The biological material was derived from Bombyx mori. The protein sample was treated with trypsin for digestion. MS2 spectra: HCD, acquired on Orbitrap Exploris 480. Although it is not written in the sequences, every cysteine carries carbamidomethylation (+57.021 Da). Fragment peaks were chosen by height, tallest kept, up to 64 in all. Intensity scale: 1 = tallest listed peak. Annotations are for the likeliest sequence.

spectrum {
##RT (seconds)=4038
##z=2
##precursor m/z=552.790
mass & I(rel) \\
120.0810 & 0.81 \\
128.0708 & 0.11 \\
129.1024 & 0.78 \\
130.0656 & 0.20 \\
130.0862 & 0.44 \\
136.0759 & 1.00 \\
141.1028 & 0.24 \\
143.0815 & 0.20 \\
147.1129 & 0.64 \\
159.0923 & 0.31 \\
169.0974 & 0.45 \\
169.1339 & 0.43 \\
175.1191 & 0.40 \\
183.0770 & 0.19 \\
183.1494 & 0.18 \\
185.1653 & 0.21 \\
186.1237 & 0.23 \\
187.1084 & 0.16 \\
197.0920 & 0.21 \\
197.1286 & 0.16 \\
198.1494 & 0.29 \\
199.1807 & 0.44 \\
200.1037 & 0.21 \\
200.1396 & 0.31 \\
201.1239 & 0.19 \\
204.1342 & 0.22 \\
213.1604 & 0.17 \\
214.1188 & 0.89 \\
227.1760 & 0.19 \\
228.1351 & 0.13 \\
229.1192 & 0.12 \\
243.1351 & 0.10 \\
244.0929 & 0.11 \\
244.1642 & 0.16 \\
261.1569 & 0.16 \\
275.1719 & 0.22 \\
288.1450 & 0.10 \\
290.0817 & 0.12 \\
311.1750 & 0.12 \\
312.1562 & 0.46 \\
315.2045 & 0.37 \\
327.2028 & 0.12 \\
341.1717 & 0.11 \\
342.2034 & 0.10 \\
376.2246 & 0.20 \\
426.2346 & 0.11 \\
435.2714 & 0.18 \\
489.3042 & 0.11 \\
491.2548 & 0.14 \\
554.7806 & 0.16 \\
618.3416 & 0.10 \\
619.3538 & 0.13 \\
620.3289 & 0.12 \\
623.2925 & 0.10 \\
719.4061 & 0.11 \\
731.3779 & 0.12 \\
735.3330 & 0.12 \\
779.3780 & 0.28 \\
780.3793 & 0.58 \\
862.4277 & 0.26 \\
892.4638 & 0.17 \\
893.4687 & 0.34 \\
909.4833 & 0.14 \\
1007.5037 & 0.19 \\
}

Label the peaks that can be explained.
147.11 y(1) +K
204.13 y(2) +G
275.17 y(3) +A
489.30 y(5) +LT
618.34 y(6) +E
214.12 b(2) +VN
327.20 b(3) +I
129.10 y(1)-H2O
130.09 y(1)-NH3
187.11 y(2)-NH3
197.09 b(2)-NH3
186.12 a(2)

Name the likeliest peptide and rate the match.
VNICELTAGK 0.99

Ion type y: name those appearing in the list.
y1, y2, y3, y5 and y6.

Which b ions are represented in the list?
b2 and b3.